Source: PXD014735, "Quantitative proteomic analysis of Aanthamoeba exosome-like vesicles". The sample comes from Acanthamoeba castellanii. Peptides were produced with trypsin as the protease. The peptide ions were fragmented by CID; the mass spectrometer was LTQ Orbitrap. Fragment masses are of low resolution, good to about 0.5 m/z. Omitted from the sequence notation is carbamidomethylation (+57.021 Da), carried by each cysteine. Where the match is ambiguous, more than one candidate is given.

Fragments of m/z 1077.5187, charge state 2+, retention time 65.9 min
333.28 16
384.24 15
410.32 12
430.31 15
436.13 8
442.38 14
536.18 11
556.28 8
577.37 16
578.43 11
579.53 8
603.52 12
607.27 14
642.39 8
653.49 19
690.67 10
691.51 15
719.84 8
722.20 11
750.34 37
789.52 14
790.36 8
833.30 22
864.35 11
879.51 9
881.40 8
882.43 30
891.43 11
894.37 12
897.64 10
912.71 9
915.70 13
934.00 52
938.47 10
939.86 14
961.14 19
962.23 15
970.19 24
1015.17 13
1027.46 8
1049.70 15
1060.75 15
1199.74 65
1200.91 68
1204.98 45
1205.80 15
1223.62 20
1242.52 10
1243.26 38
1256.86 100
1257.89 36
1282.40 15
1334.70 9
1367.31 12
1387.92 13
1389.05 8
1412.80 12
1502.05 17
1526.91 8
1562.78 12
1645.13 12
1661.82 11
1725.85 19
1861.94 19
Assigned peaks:
ion	m/z
y4	430.31
y5	577.37
y6	690.67
y11	1199.74
y12	1256.86
y13	1387.92
y14	1502.05
y15	1661.82
b6	653.49
b7-NH3	750.34
b8-NH3	881.40
b9-NH3	938.47
y12 iso1	1257.89
y13 iso1	1389.05
Peptide matches:
1. GCAGFCNMGPGIQNLFGLLK (0.90)
Modified residues: only the fixed ones
Formula: C94H148N26O26S3
Monoisotopic mass: 2153.0220 Da
Error: +0.4 ppm
Explained intensity: 31%
Backbone bonds with an ion: 8 of 19
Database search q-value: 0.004
Protein: Inosineuridine preferring nucleoside hydrolase family protein (ACA1_101060, L8GG65)
Position in protein: 69-88
Organism: Acanthamoeba castellanii
Observed mass: 2153.023 Da
Order taken from the database: G1-F5, P10-N14, G17-K20